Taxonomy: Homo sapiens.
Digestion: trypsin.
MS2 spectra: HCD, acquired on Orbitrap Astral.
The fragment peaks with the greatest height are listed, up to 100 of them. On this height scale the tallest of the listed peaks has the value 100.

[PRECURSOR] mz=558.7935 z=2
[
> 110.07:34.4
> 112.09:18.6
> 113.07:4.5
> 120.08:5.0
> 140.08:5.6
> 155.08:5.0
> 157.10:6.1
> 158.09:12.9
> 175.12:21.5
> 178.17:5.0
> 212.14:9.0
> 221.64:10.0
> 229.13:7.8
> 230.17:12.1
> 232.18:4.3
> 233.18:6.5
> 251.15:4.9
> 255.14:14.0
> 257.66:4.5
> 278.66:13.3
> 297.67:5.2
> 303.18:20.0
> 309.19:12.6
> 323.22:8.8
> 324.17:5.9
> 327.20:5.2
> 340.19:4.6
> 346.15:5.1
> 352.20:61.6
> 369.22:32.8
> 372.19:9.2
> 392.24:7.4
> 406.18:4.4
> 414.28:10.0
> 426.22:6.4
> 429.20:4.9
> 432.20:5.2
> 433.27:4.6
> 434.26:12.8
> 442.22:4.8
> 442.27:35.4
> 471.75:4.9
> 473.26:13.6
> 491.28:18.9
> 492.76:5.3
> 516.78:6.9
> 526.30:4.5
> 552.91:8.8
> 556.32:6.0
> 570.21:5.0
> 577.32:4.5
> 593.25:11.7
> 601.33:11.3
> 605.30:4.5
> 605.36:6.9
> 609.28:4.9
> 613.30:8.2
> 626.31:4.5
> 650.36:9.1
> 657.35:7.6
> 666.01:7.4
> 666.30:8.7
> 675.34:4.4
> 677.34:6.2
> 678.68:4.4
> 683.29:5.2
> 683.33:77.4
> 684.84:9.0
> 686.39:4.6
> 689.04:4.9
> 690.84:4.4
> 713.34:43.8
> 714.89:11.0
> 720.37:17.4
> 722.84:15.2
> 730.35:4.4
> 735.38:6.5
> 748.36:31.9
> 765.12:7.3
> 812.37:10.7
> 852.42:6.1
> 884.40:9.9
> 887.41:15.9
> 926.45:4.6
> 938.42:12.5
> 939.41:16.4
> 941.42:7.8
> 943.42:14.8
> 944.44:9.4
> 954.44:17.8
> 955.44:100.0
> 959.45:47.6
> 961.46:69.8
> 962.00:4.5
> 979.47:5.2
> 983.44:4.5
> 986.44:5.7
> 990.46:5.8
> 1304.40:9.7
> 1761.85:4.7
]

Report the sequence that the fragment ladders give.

Taking the precursor at m/z 558.7935 with its charge of 2+, we get a neutral mass of 1115.572 Da.

Reading the y ions from the C-terminus, with water plus a proton (19.018) as the start:
y1 175.12: +156.10 = R
y3 369.22: +194.10 = possibly G + H, or P + P (order not shown)
y5 626.31: +257.09 = possibly C(+57.02) + P, or E + Q (order not shown)
y6 683.33: +57.02 = G
Spacing between the final y ion and MH+: 433.25 = E with the terminal +304.21

b ions: N-terminus first, starting mass one proton (1.007):
b1 434.26: +433.25 = E with the terminal +304.21
b2 491.28: +57.02 = G
b4 748.36: +257.08 = possibly C(+57.02) + P (order not shown)
The last b ion falls 350.21 short of MH+ minus water, which corresponds to a stretch of undetermined residues

Partial sequence: [TMTpro]-EG[gap 257.08][gap 194.10]R.

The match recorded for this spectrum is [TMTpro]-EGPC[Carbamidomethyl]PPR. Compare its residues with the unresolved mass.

257.08: PC[Carbamidomethyl], 257.083 by calculation
194.10: PP, 194.106 by calculation
Whole peptide: calculated 1115.572 Da, measured 1115.572.

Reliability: 85%
Marked peaks: 175.12 y1, 369.22 y3, 626.31 y5, 683.33 y6, 434.26 b1, 491.28 b2, 748.36 b4, 158.09 y1-NH3, 255.14 y2-NH3, 352.20 y3-NH3, 609.28 y5-NH3, 666.30 y6-NH3, 730.35 b4-H2O, 112.09 imm(R-NH3)